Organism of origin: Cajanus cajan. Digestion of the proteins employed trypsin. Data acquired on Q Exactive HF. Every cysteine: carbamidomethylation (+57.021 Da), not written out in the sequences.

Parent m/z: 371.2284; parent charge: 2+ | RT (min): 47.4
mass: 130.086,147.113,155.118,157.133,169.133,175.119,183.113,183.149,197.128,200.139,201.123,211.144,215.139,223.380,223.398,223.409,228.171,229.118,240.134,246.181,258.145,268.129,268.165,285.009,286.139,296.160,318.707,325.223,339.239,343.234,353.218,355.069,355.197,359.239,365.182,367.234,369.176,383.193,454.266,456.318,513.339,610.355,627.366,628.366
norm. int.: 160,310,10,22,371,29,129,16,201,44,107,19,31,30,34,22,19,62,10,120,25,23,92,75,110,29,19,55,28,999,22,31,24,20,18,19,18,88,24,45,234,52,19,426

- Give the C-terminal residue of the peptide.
  It is lysine (K).

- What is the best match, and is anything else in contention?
  IDGLPVK (confidence 99%)

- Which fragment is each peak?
  130.086 (y1-NH3); 147.113 (y1); 169.133 (int PV-CO); 183.149 (int LP-CO); 197.128 (int PV); 201.123 (a2); 211.144 (int LP); 228.171 (y2-H2O); 229.118 (b2); 246.181 (y2); 258.145 (a3); 268.129 (b3-H2O); 268.165 (int GLP); 286.139 (b3); 325.223 (y3-H2O); 343.234 (y3); 367.234 (int GLPV); 383.193 (int DGLP); 456.318 (y4); 513.339 (y5); 610.355 (y6-H2O); 628.366 (y6)

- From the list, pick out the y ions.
  y1, y2, y3, y4, y5 and y6.

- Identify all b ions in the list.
  b2 and b3.